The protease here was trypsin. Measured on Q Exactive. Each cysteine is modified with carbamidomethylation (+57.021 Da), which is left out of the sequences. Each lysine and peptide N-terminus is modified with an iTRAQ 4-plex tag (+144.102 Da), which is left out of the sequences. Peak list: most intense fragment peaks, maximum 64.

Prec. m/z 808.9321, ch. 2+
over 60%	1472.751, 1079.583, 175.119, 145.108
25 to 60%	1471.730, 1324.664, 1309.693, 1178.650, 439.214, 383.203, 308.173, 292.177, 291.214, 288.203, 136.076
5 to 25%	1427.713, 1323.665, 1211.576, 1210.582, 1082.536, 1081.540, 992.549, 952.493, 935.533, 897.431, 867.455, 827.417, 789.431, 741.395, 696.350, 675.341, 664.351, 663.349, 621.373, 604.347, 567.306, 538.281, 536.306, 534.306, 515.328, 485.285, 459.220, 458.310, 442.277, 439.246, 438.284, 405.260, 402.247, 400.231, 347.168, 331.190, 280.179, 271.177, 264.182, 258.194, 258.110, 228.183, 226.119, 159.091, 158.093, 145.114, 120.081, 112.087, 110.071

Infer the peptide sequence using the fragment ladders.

The neutral mass of the precursor (m/z 808.9321, 2+) is 1615.850 Da.

y series, C-terminal end first, starting from the mass of water plus a proton (19.018):
y1 175.119: +156.101 = R
y2 288.203: +113.084 = L/I
y4 458.310: +170.107 = a gap (could be A + V, or G + L/I, in either order)
y5 621.373: +163.063 = Y
y ion 935.533: +314.160 = a stretch of undetermined residues
y ion 992.549: +57.016 = G
y ion 1079.583: +87.034 = S
y ion 1178.650: +99.067 = V
y ion 1309.693: +131.043 = M
Step from the final y ion to the whole peptide (MH+): 307.16 = Y with the terminal +144.10

b ladder, read from the N-terminal end, beginning with a proton (1.007):
b1 308.173: +307.166 = Y with the terminal +144.10
b2 439.214: +131.041 = M
b3 538.281: +99.067 = V
b ion 897.431: +359.150 = a stretch of undetermined residues

Joining the ladders at b 897.431 and y 935.533: 215.10 = a gap (could be N + T, or Q + S, in either order)
Joining the ladders at b 897.431 and y 621.373: 99.06 = V

What the steps support is YMVSG[215.10]VY[170.107]LR; they leave the rest open. Leu and Ile weigh the same, so both are written L.

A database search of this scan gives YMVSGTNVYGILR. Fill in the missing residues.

- TN: calculated 215.091, observed 215.10
- GI: calculated 170.106, observed 170.107
Calculated mass 1615.851 Da; observed 1615.850 Da.

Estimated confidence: 99%
Annotation: 112.087 immonium R-NH3, 136.076 immonium Y, 145.108 whole tag, 158.093 y1-NH3, 175.119 y1, 271.177 y2-NH3, 280.179 a1, 288.203 y2, 308.173 b1, 439.214 b2, 458.310 y4, 538.281 b3, 604.347 y5-NH3, 621.373 y5, 897.431 b7, 935.533 y8, 992.549 y9, 1079.583 y10, 1178.650 y11, 1309.693 y12